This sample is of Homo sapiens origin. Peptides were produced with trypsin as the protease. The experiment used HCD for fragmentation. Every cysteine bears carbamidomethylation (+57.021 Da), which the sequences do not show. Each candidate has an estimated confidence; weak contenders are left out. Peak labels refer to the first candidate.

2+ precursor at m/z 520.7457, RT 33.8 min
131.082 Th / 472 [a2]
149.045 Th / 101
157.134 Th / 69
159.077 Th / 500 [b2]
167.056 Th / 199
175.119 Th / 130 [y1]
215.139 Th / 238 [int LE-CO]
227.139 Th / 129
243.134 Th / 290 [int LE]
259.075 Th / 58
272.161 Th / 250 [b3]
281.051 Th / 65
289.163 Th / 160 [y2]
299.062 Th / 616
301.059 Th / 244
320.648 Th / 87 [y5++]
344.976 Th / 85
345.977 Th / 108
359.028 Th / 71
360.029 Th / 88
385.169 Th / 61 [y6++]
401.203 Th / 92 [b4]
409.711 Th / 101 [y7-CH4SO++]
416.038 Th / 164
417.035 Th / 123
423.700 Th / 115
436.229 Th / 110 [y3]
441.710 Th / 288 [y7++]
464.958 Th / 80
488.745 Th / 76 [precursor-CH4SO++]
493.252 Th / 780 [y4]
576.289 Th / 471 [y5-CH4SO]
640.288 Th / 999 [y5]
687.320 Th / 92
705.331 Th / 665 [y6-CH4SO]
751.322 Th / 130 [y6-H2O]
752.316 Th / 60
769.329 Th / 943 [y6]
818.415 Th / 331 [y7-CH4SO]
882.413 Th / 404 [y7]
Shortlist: {"SALEM(+15.99)GFNR": "99%"}
Modifications: oxidation on M5 | Elemental formula: C43H69N13O15S | Calculated mass: 1039.4757 Da | Cleavages seen: 7 of 8 | From protein: Baculoviral IAP repeat-containing protein 2 (BIRC2, Q13490) | Neutral mass: 1039.477 Da | Residues whose order the peaks leave open: S1-A2